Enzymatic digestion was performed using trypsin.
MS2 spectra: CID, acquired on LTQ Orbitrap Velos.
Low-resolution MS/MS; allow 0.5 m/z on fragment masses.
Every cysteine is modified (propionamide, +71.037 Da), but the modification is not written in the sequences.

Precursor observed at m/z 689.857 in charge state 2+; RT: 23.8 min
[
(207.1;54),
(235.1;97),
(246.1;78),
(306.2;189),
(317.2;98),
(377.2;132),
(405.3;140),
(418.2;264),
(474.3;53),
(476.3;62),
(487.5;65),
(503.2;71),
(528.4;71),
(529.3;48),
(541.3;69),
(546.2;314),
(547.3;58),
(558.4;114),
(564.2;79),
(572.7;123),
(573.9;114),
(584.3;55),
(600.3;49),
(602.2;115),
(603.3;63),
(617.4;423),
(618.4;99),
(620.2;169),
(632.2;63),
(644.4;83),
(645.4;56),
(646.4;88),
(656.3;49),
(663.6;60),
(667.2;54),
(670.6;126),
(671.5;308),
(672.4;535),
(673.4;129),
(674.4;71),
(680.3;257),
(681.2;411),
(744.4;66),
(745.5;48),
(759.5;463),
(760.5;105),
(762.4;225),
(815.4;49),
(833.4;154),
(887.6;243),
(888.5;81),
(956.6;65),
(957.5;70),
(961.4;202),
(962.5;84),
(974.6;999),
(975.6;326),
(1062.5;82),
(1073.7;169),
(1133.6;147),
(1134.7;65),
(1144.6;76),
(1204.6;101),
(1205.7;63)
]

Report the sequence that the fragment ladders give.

At charge 2+, a precursor m/z of 689.857 gives a neutral mass of 1377.699 Da.

y ladder, starting at 19.018 for water plus a proton, read from the C-terminus:
y2 246.1: +227.1 = perhaps A + R, or K/Q + V, or L/I + N (order unknown)
y3 317.2: +71.1 = A
y4 418.2: +101.0 = T
y5 546.2: +128.0 = K/Q
y6 617.4: +71.2 = A
y8 759.5: +142.1 = possibly A + A
y9 887.6: +128.1 = K/Q
y10 974.6: +87.0 = S
y11 1073.7: +99.1 = V
y12 1144.6: +70.9 = A
MH+ minus the last y ion: 234.1 = perhaps A + Y, or F + S, or H + P, or M(+15.99) + S (order unknown)

Starting from a proton (1.007), the b series reads from the N-terminus:
b2 235.1: +234.1 = perhaps A + Y, or F + S, or H + P, or M(+15.99) + S (order unknown)
b3 306.2: +71.1 = A
b4 405.3: +99.1 = V
b6 620.2: +214.9 = perhaps K/Q + S, or N + T (order unknown)
b8 762.4: +142.2 = possibly A + A
b9 833.4: +71.0 = A
b10 961.4: +128.0 = K/Q
b11 1062.5: +101.1 = T
b12 1133.6: +71.1 = A
b13 1204.6: +71.0 = A
The whole peptide (MH+ - H2O) lies 156.1 above the last b ion, matching R

These singly charged ions give only part of the sequence: [234.1 Da]AVS(K/Q)[142.2 Da]A(K/Q)TAAR.

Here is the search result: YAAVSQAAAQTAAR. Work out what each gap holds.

YA weighs 234.100, for the gap of 234.1.
AA weighs 142.074, for the gap of 142.2.
The peptide's calculated mass is 1377.700 Da.

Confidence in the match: confident
Peaks accounted for: 974.6 -> y(10), 759.5 -> y(8), 617.4 -> y(6), 681.2 -> parent-H2O^2+, 975.6 -> y(10) M+1, 546.2 -> y(5), 418.2 -> y(4), 887.6 -> y(9), 762.4 -> b(8), 961.4 -> b(10), 306.2 -> b(3), 1073.7 -> y(11), 620.2 -> b(6), 833.4 -> b(9), 1133.6 -> b(12), 405.3 -> b(4), 377.2 -> a(4), 602.2 -> b(6)-H2O, 760.5 -> y(8) M+1, 1204.6 -> b(13), 618.4 -> y(6) M+1, 317.2 -> y(3), 235.1 -> b(2), 962.5 -> b(10) M+1, 1062.5 -> b(11), 888.5 -> y(9) M+1, 246.1 -> y(2), 1144.6 -> y(12), 957.5 -> y(10)-NH3, 744.4 -> b(8)-H2O, 956.6 -> y(10)-H2O, 1134.7 -> b(12) M+1, 1205.7 -> b(13) M+1, 547.3 -> y(5) M+1, 207.1 -> a(2), 474.3 -> b(5)-H2O, 600.3 -> y(6)-NH3, 815.4 -> b(9)-H2O